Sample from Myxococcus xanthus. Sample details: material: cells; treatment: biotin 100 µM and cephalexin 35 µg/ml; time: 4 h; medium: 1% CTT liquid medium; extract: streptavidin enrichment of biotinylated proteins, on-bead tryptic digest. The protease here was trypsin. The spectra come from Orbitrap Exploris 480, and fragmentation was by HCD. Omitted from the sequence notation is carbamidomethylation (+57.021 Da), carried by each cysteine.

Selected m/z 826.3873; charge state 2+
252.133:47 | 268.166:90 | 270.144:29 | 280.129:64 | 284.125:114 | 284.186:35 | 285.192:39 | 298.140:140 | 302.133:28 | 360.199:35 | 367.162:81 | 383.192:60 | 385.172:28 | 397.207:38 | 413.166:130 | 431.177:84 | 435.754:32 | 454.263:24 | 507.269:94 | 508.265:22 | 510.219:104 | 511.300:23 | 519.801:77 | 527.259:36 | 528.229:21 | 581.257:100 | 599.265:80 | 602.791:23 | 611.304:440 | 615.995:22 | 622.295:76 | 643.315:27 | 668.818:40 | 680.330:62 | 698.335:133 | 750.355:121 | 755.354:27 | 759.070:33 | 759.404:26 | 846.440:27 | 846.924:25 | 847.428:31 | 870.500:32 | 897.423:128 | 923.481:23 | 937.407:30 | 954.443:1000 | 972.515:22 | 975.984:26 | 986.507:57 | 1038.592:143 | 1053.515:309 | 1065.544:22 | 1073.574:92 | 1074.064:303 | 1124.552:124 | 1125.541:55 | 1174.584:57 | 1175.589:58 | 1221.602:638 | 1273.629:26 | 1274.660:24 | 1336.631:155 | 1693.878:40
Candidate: ESVDPAVGFQDFQGR (0.99)
PTMs: none; Chemical formula: C72H106N20O25; Mass error: -2.3 ppm; Matched intensity: 72%; Cleavages seen: 10 of 14; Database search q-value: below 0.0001; From protein: Succinate--CoA ligase [ADP-forming] subunit beta (sucC, Q1D6I9); Protein positions: 147-161; Species: Myxococcus xanthus; Neutral mass: 1650.760 Da; Order not shown by the fragments: E1-V3, Q13-R15
Annotated peaks: 268.166 = PAV internal | 284.125 = DPA internal | 298.140 = b3-H2O | 302.133 = SVD internal | 360.199 = y3 | 383.192 = VDPA internal | 413.166 = b4-H2O | 431.177 = b4 | 507.269 = y4 | 510.219 = b5-H2O | 527.259 = y9++ | 528.229 = b5 | 581.257 = b6-H2O | 599.265 = b6 | 602.791 = y11-NH3++ | 611.304 = y11++ | 622.295 = y5 | 668.818 = y12++ | 680.330 = b7-H2O | 698.335 = b7 | 750.355 = y6 | 755.354 = b8 | 897.423 = y7 | 937.407 = y8-NH3 | 954.443 = y8 | 1053.515 = y9 | 1124.552 = y10 | 1221.602 = y11 | 1336.631 = y12